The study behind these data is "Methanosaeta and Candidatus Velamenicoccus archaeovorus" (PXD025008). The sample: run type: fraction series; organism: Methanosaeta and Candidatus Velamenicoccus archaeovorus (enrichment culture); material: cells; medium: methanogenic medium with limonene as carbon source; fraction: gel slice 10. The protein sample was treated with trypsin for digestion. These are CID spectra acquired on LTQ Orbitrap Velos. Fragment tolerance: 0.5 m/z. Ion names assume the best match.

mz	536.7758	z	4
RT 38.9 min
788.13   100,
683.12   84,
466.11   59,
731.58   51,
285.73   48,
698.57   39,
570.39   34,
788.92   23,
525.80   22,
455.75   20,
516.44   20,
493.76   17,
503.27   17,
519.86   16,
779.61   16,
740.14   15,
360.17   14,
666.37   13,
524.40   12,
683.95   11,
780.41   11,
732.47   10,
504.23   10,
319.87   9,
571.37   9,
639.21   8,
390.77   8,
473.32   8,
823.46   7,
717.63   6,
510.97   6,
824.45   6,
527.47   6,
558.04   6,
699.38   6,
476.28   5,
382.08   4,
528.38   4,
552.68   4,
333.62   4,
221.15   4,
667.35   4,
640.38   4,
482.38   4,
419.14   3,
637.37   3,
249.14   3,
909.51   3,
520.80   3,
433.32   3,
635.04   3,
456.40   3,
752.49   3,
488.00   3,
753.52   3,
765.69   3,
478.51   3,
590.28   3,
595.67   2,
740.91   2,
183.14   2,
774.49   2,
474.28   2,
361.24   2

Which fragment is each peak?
{"y5²⁺": 285.73, "y3": 360.17, "y3 iso1": 361.24, "y13³⁺": 455.75, "y4": 473.32, "y4 iso1": 474.28, "y14³⁺": 493.76, "b5 or y10²⁺": 503.27, "b15³⁺": 525.80, "y5": 570.39, "y5 iso1": 571.37, "b11²⁺": 639.21, "b6": 666.37, "b6 iso1": 667.35, "y13²⁺": 683.12, "b14²⁺": 731.58, "y14²⁺": 740.14, "b15²⁺": 788.13}

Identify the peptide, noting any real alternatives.
RGMTGYNPYVHAGGIPLGQR
Posterior probability: 0.99

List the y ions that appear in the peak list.
y3, y4, y5, y13 and y14.